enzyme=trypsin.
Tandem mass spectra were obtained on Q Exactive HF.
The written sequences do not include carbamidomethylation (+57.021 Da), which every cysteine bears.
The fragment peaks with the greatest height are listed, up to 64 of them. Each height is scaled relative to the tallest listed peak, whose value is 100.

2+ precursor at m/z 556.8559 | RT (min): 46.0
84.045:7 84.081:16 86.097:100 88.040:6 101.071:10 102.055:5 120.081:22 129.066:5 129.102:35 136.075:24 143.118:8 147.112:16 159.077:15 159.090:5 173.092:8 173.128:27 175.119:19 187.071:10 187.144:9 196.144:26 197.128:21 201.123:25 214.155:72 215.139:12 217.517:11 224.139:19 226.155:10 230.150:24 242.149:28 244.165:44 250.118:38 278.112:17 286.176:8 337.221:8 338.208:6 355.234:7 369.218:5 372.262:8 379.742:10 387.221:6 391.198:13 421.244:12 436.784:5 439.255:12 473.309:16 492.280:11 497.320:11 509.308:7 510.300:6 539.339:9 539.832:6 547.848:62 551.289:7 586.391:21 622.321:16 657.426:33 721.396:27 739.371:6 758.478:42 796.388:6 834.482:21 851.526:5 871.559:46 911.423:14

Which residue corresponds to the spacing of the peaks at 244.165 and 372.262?
Delta = 128.097; match: lysine (K) (residue mass 128.095).

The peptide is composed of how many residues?
It has 10 residues.

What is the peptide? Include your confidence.
QILTAITKPK
Estimated confidence: very strong, 99%
Close rivals: none found

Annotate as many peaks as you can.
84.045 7 imm Q-NH3
84.081 16 imm K-NH3
86.097 100 imm L/I
88.040 6 n/a
101.071 10 a1
102.055 5 n/a
120.081 22 n/a
129.066 5 n/a
129.102 35 y1-H2O
136.075 24 n/a
143.118 8 n/a
147.112 16 y1
159.077 15 n/a
159.090 5 n/a
173.092 8 int(TA)
173.128 27 n/a
175.119 19 n/a
187.071 10 n/a
187.144 9 int(LT-CO)
196.144 26 n/a
197.128 21 int(LT-H2O)
201.123 25 n/a
214.155 72 a2
215.139 12 int(LT)
217.517 11 n/a
224.139 19 b2-H2O
226.155 10 y2-H2O
230.150 24 int(TK)
242.149 28 b2
244.165 44 y2
250.118 38 n/a
278.112 17 n/a
286.176 8 int(LTA)
337.221 8 b3-H2O
338.208 6 b3-NH3
355.234 7 b3
369.218 5 n/a
372.262 8 y3
379.742 10 y7++
387.221 6 int(TAIT)
391.198 13 n/a
421.244 12 n/a
436.784 5 n/a
439.255 12 b4-NH3
473.309 16 y4
492.280 11 n/a
497.320 11 n/a
509.308 7 b5-H2O
510.300 6 n/a
539.339 9 n/a
539.832 6 n/a
547.848 62 prec-H2O++
551.289 7 n/a
586.391 21 y5
622.321 16 n/a
657.426 33 y6
721.396 27 n/a
739.371 6 n/a
758.478 42 y7
796.388 6 n/a
834.482 21 n/a
851.526 5 b8-H2O
871.559 46 y8
911.423 14 n/a

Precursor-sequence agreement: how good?
We calculate m/z 556.8555, so the error is +0.7 ppm.

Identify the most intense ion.
m/z 86.097 is imm L/I: the immonium ion of leucine or isoleucine.

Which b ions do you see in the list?
b2 and b3.

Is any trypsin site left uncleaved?
Zero.